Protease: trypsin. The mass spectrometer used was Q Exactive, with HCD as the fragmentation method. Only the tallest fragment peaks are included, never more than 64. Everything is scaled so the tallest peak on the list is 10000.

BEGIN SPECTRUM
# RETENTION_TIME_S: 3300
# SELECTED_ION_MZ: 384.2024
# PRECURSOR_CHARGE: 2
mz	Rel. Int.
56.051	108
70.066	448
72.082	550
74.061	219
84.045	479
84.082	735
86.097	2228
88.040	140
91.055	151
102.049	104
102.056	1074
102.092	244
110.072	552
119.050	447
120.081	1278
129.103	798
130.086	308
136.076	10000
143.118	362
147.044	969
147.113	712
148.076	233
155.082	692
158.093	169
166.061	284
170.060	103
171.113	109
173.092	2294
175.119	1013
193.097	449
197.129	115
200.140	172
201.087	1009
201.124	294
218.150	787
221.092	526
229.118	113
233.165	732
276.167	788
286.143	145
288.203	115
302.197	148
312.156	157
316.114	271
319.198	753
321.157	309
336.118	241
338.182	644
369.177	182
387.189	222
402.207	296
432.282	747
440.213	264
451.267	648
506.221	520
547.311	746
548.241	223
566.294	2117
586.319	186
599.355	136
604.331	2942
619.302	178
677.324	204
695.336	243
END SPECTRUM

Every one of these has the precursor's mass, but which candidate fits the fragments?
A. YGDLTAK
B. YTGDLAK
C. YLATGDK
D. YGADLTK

Candidate A: YGDLTAK. Matched fragment ions of the b and y series: 8 for A, 3 for B, 2 for C and 4 for D.

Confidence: firm, 99%
Identified fragments: immonium T 74.06, immonium K-NH3 84.08, immonium L/I 86.10, immonium D 88.04, y1-H2O 129.10, y1-NH3 130.09, immonium Y 136.08, y1 147.11, int TA-H2O 155.08, int TA 173.09, a2 193.10, y2-H2O 200.14, y2-NH3 201.12, y2 218.15, b2 221.09, int DL 229.12, int GDL 286.14, y3 319.20, b3 336.12, int GDLT 387.19, y4 432.28, y5 547.31, y6-H2O 586.32, y6 604.33